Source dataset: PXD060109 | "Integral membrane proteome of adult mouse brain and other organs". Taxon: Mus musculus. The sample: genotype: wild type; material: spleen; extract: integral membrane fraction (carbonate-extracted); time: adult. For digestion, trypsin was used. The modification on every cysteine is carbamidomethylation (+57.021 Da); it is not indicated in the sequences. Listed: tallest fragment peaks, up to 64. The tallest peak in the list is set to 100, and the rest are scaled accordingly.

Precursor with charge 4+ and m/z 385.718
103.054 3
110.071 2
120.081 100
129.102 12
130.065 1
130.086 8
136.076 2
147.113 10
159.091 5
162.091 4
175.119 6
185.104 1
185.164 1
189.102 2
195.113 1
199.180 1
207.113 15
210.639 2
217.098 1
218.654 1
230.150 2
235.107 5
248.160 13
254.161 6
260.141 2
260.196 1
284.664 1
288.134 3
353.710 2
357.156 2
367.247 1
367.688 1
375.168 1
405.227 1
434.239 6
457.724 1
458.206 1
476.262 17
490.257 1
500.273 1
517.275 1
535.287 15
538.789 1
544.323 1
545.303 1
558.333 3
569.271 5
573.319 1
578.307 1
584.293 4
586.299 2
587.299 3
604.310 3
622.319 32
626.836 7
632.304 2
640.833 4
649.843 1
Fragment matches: -
Call: not identified